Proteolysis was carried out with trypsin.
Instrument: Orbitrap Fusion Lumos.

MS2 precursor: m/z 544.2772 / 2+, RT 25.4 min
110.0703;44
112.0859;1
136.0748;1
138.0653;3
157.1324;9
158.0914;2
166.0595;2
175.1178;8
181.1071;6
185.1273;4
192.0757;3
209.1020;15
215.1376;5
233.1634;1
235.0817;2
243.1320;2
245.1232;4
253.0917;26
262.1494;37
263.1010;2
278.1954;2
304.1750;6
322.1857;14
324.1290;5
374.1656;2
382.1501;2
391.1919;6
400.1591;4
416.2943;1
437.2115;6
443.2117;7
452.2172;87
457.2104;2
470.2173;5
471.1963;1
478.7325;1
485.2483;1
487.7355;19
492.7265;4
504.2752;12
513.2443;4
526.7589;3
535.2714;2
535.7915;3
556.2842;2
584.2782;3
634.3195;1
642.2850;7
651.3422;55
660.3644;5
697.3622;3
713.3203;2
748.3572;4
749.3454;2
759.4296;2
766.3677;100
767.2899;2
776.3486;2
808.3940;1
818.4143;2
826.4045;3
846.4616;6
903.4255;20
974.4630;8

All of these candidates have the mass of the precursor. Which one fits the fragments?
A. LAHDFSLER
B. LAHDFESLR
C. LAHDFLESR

C, i.e. LAHDFLESR.

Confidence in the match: 99%
Peak identities: {"175.12": "y1", "262.15": "y2", "391.19": "y3", "504.28": "y4", "651.34": "y5", "766.37": "y6", "903.43": "y7", "452.22": "y7++", "974.46": "y8", "487.74": "y8++", "185.13": "b2", "322.19": "b3", "437.21": "b4", "584.28": "b5", "697.36": "b6", "826.40": "b7", "158.09": "y1-NH3", "245.12": "y2-NH3", "374.17": "y3-NH3", "634.32": "y5-NH3", "748.36": "y6-H2O", "749.35": "y6-NH3", "443.21": "y7-H2O++", "478.73": "y8-H2O++", "304.18": "b3-H2O", "808.39": "b7-H2O", "157.13": "a2", "556.28": "a5", "535.27": "precursor-H2O++", "181.11": "int(AH-CO)", "209.10": "int(AH)", "253.09": "int(HD)", "263.10": "int(DF)", "324.13": "int(AHD)", "400.16": "int(HDF)", "471.20": "int(AHDF)", "513.24": "int(HDFL)", "110.07": "imm(H)", "112.09": "imm(R-NH3)"}
Probably mixed in: ELSVEDKLR/2 at m/z 544.80, with b2 243.13, y3 416.29, y5 660.36, y6 759.43, y7 846.46